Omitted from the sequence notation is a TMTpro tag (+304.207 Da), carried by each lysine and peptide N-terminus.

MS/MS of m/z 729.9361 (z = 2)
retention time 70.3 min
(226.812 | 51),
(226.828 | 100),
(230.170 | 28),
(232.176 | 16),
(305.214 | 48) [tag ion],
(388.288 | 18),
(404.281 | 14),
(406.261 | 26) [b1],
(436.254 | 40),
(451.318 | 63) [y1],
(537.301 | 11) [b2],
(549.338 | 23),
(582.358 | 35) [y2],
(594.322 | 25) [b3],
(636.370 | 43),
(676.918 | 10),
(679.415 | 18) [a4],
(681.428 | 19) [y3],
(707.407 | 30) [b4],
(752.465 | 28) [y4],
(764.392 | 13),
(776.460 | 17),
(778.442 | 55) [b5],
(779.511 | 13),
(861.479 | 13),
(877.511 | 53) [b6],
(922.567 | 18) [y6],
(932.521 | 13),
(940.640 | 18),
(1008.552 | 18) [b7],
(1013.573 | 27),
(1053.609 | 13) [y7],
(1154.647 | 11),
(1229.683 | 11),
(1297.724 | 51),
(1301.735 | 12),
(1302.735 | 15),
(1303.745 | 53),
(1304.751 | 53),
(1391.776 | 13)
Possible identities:
#1 TMGLAVMK (confidence 99%)
Chemical formula: C52[13C]14H117N11[15N]4O16S2; Calculated mass: 1457.8595 Da; Bonds covered: 7 of 7; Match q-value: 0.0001; Protein's organism: Bdellovibrio bacteriovorus

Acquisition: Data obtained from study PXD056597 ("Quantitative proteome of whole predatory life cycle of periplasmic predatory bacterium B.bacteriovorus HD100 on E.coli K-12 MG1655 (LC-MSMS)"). The sample under study is from Bdellovibrio bacteriovorus HD100. Sample conditions: strain: HD100 and K-12 MG1655; material: cell pellet; genotype: wild type; medium: Ca/HEPES buffer. Cleaved with trypsin. Tandem mass spectra were obtained on Orbitrap Fusion Lumos.